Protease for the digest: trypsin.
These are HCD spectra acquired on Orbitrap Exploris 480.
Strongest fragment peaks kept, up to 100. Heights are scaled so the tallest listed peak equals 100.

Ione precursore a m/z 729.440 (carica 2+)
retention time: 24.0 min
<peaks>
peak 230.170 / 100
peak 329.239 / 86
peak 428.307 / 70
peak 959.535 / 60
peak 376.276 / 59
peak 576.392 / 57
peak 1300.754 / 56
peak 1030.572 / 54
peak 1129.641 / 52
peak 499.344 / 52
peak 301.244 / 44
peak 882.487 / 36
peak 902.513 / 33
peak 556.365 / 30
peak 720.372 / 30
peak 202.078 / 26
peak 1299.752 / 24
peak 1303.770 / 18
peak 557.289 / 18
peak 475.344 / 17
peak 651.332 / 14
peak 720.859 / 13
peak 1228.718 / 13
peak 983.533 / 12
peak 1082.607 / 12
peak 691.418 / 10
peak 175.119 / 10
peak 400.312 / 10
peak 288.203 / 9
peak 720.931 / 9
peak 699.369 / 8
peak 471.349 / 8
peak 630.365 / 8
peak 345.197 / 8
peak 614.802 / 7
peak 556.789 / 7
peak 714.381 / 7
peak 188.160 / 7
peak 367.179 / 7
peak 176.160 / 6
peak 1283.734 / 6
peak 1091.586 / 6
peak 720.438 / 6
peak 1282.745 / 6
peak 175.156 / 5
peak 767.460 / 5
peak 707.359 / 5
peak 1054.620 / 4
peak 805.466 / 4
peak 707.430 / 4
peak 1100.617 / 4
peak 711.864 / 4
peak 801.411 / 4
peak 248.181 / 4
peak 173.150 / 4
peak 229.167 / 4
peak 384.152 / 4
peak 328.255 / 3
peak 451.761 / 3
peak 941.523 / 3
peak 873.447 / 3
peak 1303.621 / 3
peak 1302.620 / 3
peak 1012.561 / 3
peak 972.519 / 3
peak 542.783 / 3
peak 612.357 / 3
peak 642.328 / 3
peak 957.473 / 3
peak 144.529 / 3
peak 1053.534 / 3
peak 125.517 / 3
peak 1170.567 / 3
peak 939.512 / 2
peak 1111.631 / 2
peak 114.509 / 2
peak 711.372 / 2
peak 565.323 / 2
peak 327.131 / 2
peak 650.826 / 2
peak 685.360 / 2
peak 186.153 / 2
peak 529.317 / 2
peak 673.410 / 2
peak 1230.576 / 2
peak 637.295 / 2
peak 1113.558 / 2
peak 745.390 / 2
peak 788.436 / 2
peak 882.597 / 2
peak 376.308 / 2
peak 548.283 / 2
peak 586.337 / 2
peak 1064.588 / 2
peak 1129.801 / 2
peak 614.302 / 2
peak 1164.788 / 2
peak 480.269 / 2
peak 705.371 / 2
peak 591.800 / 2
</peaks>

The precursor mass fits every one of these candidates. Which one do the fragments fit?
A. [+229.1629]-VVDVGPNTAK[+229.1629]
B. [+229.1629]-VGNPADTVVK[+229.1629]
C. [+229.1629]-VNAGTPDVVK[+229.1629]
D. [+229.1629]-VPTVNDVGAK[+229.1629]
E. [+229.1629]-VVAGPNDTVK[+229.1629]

Answer E: [+229.1629]-VVAGPNDTVK[+229.1629]. Matched b and y ions per candidate: 7 for A, 7 for B, 7 for C, 5 for D and 20 for E.

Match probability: 99%
Matched peaks:
whole tag: 230.170
a1: 301.244
PND internal: 327.131
b1: 329.239
y1: 376.276
GPND internal: 384.152
a2: 400.312
b2: 428.307
y6 2+: 451.761
a3: 471.349
y2: 475.344
y7 2+: 480.269
b3: 499.344
b4: 556.365
y9 2+: 565.323
y3: 576.392
y4-H2O: 673.410
y4: 691.418
parent-H2O 2+: 720.438
parent-NH3 2+: 720.931
b6: 767.460
y5-NH3: 788.436
y5: 805.466
b7: 882.487
y6: 902.513
y7-H2O: 941.523
y7: 959.535
b8: 983.533
y8-H2O: 1012.561
y8: 1030.572
b9-H2O: 1064.588
b9: 1082.607
y9-H2O: 1111.631
y9: 1129.641